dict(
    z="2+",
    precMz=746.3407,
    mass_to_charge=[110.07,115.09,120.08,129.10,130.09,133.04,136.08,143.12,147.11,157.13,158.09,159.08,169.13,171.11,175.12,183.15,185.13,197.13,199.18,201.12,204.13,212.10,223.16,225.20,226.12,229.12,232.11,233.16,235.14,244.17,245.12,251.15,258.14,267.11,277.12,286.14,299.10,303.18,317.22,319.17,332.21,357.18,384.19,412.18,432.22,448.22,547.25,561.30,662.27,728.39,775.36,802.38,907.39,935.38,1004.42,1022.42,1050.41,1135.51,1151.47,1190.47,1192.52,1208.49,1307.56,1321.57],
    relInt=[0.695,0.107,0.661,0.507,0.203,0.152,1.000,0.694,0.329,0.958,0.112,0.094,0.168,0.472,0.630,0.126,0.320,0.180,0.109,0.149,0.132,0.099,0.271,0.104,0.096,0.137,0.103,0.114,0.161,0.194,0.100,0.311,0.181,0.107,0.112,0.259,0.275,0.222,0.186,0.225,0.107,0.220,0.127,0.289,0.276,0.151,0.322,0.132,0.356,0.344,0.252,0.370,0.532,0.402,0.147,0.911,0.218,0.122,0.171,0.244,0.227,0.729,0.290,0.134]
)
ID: GIIGTDC[Carbamidomethyl]LN[Deamidated]DEQR (secure, 99%)
Mods: carbamidomethylation on C7 and deamidation on N9
Chemical formula: C59H98N18O25S
Calculated monoisotopic mass: 1490.6671 Da
Error: -0.2 ppm
Intensity explained: 30%
Bonds covered: 11 of 12
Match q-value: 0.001
Precursor neutral mass: 1490.667 Da
Stretches of unproven order: G1-I2
Ions assigned: immonium C(cam) 133.04; a2 143.12; y1-17 158.09; b2 171.11; y1 175.12; y2 303.18; y3 432.22; y4 547.25; y5 662.27; y6 775.36; y7 935.38; y8 1050.41; y9 1151.47; y10-18 1190.47; y10 1208.49; y11 1321.57

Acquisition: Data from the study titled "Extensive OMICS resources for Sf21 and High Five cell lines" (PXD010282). Organisms in this study: Spodoptera frugiperda and Trichoplusia ni. Sample details: strain: Sf21; material: cells; extract: tryptic peptides, high pH reversed-phase prefractionated; method: MaxQuant Andromeda peak list, HCD FTMS. Cleaved with trypsin. Fragment peaks have been charge-reduced to 1+ wherever their charge could be determined.